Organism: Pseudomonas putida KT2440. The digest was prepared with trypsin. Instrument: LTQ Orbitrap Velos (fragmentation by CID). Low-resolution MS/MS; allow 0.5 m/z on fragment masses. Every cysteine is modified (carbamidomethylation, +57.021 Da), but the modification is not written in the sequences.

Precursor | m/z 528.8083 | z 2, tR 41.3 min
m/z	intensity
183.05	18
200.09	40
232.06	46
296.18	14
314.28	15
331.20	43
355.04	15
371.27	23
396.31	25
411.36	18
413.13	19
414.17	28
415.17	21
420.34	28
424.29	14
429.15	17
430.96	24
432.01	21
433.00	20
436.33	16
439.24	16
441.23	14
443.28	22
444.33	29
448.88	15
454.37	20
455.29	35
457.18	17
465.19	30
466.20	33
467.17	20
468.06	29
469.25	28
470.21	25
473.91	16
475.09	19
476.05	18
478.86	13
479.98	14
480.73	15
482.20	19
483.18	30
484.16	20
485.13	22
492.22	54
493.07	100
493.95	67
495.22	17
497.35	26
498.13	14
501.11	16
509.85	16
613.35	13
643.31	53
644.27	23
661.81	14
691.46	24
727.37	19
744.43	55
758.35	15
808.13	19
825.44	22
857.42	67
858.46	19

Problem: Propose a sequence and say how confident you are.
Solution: AQLTQALVGR
Match confidence: 0.99
Alternative assignments: nothing close

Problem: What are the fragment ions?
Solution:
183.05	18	b2-NH3
200.09	40	b2
232.06	46	y2
296.18	14	b3-NH3
314.28	15	?
331.20	43	y3
355.04	15	?
371.27	23	?
396.31	25	?
411.36	18	?
413.13	19	?
414.17	28	b4
415.17	21	?
420.34	28	?
424.29	14	?
429.15	17	?
430.96	24	?
432.01	21	?
433.00	20	?
436.33	16	?
439.24	16	?
441.23	14	?
443.28	22	?
444.33	29	y4
448.88	15	?
454.37	20	?
455.29	35	?
457.18	17	?
465.19	30	?
466.20	33	?
467.17	20	?
468.06	29	?
469.25	28	?
470.21	25	?
473.91	16	?
475.09	19	?
476.05	18	?
478.86	13	?
479.98	14	?
480.73	15	?
482.20	19	?
483.18	30	?
484.16	20	?
485.13	22	?
492.22	54	?
493.07	100	?
493.95	67	?
495.22	17	?
497.35	26	?
498.13	14	?
501.11	16	?
509.85	16	?
613.35	13	b6
643.31	53	y6
644.27	23	y6 isotope
661.81	14	?
691.46	24	?
727.37	19	y7-NH3
744.43	55	y7
758.35	15	?
808.13	19	?
825.44	22	b8
857.42	67	y8
858.46	19	y8 isotope

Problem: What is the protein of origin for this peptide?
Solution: Bacterial virulence domain-containing protein (PP_1201, Q88NK6), residues 204 to 213.

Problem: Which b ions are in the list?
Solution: b2, b4, b6 and b8.

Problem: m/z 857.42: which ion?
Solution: The peak at m/z 857.42 belongs to y8, i.e. the last 8 residues (LTQALVGR), charge 1+.

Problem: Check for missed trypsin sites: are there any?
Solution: None were missed.